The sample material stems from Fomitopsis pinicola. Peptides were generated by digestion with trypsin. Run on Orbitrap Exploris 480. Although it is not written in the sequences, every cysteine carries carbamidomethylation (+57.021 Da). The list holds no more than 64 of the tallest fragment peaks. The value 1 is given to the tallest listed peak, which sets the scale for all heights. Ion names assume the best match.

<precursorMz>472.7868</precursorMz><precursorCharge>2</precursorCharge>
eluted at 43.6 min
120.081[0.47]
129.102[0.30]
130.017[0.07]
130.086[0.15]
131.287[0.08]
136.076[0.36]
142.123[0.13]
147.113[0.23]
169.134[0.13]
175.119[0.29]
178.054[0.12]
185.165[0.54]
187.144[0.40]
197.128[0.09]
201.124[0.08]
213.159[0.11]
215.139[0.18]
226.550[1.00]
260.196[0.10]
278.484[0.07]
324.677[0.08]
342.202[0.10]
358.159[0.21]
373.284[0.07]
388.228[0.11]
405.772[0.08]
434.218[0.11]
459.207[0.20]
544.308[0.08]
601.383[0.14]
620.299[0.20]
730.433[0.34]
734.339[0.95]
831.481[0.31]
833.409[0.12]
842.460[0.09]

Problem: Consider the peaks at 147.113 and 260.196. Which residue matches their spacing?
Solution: The observed gap, 113.083, agrees with the residue mass of leucine or isoleucine (L/I), 113.084.

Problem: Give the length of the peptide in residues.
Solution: Number of residues: 8.

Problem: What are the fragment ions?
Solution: y1-H2O 129.102; y1-NH3 130.086; y1 147.113; a2 187.144; b2-H2O 197.128; b2 215.139; y2 260.196; int VEI 342.202; int EVE 358.159; y3 373.284; int TEVE 459.207; y6 730.433; y7 831.481

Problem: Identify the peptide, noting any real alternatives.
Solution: LTEVEIIK - 99%

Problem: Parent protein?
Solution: Septin (DAEQUDRAFT_751658, A0A165NYD4, Daedalea quercina), residues 73 to 80; number of other genes with the same peptide: 1.

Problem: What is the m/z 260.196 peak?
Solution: m/z 260.196 represents y2, namely the last 2 residues (IK), charge 1+.

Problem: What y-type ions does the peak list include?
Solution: y1, y2, y3, y6 and y7.

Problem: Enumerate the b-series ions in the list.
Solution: b2.